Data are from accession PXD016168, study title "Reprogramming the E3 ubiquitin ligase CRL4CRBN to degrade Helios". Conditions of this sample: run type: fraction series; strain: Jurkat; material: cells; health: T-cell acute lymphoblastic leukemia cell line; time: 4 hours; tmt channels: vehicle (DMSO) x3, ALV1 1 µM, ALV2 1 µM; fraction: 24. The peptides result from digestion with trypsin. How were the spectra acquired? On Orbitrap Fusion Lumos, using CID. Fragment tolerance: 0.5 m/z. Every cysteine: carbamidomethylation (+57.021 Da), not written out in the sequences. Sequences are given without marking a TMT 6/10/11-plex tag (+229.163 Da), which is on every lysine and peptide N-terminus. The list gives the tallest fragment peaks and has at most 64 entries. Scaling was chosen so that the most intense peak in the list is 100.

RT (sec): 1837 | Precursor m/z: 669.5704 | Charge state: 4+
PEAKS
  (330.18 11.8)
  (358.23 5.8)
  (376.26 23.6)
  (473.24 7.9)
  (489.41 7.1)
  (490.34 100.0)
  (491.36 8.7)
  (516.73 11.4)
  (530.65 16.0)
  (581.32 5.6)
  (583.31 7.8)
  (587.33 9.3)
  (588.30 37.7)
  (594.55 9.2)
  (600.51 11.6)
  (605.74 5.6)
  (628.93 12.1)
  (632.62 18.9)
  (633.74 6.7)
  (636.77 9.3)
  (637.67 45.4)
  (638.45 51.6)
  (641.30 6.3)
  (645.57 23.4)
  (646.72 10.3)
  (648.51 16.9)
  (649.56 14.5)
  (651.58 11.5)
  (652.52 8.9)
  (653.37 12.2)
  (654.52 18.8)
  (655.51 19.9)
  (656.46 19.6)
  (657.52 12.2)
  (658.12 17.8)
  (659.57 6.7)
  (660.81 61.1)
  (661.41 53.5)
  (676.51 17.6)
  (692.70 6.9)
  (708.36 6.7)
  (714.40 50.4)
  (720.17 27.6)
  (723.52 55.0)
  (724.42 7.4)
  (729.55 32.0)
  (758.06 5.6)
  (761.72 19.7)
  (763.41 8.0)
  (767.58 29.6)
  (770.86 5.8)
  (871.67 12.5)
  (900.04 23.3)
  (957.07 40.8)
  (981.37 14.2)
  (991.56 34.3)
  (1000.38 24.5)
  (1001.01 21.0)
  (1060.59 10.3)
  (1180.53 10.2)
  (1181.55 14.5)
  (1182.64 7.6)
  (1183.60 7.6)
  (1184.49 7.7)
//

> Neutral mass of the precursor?
A neutral mass of 2674.252 Da follows from (m/z − 1.00728) × 4.

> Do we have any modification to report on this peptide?
No, there is none to report.

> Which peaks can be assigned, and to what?
376.26 y1; 490.34 y2; 676.51 y3; 763.41 y4; 583.31 b3; 770.86 b10²⁺; 871.67 b12²⁺; 900.04 b13²⁺; 600.51 b13³⁺; 957.07 b14²⁺; 638.45 b14³⁺; 1000.38 b15²⁺; 729.55 b16³⁺; 358.23 y1-H2O; 473.24 y2-NH3; 991.56 b15-H2O²⁺; 491.36 y2 13C

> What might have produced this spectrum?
{"ESHWEENRNENSGNSWNK": "99%"}